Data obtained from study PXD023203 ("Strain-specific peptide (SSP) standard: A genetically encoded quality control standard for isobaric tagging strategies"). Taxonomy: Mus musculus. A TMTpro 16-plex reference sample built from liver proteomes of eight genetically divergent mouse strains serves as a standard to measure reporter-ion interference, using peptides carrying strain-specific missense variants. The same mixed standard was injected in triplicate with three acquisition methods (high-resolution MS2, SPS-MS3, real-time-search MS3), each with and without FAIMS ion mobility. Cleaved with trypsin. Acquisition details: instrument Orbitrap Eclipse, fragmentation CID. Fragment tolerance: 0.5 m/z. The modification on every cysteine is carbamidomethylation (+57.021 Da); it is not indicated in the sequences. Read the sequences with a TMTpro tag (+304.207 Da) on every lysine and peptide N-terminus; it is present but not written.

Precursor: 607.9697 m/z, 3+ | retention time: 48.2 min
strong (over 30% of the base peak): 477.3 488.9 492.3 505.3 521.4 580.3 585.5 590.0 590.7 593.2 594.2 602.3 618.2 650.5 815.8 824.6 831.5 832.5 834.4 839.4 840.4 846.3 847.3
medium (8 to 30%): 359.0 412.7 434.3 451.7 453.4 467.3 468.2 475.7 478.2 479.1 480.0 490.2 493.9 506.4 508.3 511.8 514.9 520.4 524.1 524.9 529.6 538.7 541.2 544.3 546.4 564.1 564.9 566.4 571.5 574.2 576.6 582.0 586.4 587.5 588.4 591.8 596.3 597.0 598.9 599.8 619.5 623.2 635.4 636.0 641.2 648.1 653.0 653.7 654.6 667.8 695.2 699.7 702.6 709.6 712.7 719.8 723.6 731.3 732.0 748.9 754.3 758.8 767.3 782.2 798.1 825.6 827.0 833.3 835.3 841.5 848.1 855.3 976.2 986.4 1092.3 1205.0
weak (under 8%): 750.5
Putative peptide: EALIDHGEEFSDR
P(correct): 99%
Theoretical neutral mass: 1820.8865 Da; Explained intensity: 32%; Bonds covered: 11 of 12; Protein: Cytochrome P450 2C39 (Cyp2c39, P56656); Species: Mus musculus; Stretches of unproven order: S11-D12
Peak identities:
434.3,b1
477.3,a2
488.9,y8^2
492.3,b6^2
505.3,b2
506.4,b2 iso1
524.1,y4
546.4,y9^2
585.5,b8^2
602.3,p-18^3
618.2,b3
653.0,y5
723.6,b10^2
731.3,b4
782.2,y6
824.6,b12^2
839.4,y7
846.3,b5
976.2,y8